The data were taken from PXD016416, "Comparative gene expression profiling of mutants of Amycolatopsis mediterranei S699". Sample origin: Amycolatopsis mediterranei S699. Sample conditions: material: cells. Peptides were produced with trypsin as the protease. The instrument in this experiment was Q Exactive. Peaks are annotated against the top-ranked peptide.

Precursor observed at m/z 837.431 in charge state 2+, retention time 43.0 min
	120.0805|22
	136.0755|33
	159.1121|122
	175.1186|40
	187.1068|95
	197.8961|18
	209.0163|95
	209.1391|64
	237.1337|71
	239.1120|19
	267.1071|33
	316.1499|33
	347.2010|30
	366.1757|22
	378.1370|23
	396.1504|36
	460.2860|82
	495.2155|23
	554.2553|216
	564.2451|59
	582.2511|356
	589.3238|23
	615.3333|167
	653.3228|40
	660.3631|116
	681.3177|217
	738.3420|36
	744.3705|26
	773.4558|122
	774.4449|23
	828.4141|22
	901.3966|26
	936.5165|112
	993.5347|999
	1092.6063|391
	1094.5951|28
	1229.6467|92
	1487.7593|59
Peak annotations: 175.1186 = y1 +R, 347.2010 = y3 +TA, 460.2860 = y4 +L, 589.3238 = y5 +E, 660.3631 = y6 +A, 773.4558 = y7 +L, 936.5165 = y8 +Y, 993.5347 = y9 +G, 1092.6063 = y10 +V, 1229.6467 = y11 +H, 615.3333 = y11^2, 1487.7593 = y13 +EE, 744.3705 = y13^2, 187.1068 = b2 +SV, 316.1499 = b3 +E, 582.2511 = b5 +EH, 681.3177 = b6 +V, 738.3420 = b7 +G, 901.3966 = b8 +Y, 564.2451 = b5-H2O, 159.1121 = a2, 554.2553 = a5, 653.3228 = a6, 828.4141 = precursor-H2O^2, 209.1391 = int. HV-CO, 237.1337 = int. HV, 239.1120 = int. EH-CO, 267.1071 = int. EH, 366.1757 = int. EHV, 378.1370 = int. EEH-H2O, 396.1504 = int. EEH, 495.2155 = int. VEEH, 136.0755 = imm Y
Assignment: SVEEHVGYLAELTAR
Posterior probability: 0.99
Other contenders: nothing close
Modified residues: none
Theoretical neutral mass: 1672.8420 Da
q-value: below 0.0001
Species: Amycolatopsis mediterranei
Stretches of unproven order: S1-V2, T13-A14